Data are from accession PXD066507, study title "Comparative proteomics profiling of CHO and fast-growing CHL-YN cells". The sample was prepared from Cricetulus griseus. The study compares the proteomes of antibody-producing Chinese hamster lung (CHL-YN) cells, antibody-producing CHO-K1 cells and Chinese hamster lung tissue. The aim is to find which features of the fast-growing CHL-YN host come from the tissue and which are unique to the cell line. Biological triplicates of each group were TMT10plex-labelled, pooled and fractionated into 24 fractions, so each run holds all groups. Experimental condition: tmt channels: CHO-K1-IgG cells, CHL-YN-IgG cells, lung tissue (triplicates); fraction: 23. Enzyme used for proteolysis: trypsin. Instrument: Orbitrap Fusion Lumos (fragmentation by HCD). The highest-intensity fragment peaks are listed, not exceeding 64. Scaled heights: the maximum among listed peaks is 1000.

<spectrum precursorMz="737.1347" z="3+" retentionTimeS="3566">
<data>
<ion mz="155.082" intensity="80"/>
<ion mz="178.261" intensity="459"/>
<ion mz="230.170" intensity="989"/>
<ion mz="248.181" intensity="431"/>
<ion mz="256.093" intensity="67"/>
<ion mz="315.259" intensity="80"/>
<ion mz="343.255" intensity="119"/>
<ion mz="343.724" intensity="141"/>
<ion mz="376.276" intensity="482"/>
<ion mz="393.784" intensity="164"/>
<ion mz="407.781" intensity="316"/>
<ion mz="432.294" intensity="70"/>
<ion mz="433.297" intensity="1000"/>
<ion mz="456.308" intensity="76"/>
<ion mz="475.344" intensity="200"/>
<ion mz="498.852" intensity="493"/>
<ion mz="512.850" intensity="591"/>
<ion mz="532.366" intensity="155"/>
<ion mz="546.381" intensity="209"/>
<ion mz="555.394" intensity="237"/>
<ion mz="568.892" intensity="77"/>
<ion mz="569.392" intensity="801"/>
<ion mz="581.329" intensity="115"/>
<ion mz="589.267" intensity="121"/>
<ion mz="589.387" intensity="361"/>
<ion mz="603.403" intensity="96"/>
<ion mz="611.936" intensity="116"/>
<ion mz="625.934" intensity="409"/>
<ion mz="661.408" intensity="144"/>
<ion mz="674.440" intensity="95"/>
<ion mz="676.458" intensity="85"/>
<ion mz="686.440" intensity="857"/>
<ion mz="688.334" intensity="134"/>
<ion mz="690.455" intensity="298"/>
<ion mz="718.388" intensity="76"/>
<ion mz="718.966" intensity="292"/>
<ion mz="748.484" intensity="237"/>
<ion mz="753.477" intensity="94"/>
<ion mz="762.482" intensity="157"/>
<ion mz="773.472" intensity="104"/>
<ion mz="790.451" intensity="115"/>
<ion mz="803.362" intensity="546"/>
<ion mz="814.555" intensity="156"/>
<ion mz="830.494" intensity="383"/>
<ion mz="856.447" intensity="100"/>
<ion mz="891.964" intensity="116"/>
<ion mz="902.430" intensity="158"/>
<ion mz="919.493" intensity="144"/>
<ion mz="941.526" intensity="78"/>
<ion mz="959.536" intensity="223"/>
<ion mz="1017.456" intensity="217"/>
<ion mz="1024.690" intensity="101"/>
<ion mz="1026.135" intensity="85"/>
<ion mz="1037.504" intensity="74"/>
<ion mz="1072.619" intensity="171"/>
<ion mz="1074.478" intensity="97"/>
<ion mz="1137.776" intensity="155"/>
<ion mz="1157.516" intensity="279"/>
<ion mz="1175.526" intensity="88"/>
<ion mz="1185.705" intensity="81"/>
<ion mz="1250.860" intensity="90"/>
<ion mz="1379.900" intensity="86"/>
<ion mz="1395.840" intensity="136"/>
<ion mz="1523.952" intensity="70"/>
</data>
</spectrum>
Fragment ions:
m/z 376.276: y1
m/z 433.297: y2
m/z 532.366: y3
m/z 589.387: y4
m/z 686.440: y5
m/z 343.724: y5(2+)
m/z 773.472: y6
m/z 830.494: y7
m/z 959.536: y8
m/z 1072.619: y9
m/z 1185.705: y10
m/z 1395.840: y12
m/z 343.255: b1
m/z 814.555: b3
m/z 407.781: b3(2+)
m/z 456.308: b4(2+)
m/z 1024.690: b5
m/z 512.850: b5(2+)
m/z 1137.776: b6
m/z 569.392: b6(2+)
m/z 1250.860: b7
m/z 625.934: b7(2+)
m/z 1379.900: b8
m/z 690.455: b8(2+)
m/z 718.966: b9(2+)
m/z 1523.952: b10
m/z 762.482: b10(2+)
m/z 941.526: y8-H2O
m/z 753.477: b10-H2O(2+)
m/z 315.259: a1
m/z 155.082: PG internal
m/z 230.170: cleaved tag
Interpretation: [TMT6plex]-LNK[TMT6plex]PILLEGSPGVGK[TMT6plex] [confident]
Elemental formula: C93[13C]12H180N21[15N]3O26
Calculated monoisotopic mass: 2208.3814 Da
Matched intensity: 62%
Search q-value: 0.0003
Order not shown by the fragments: N2-K3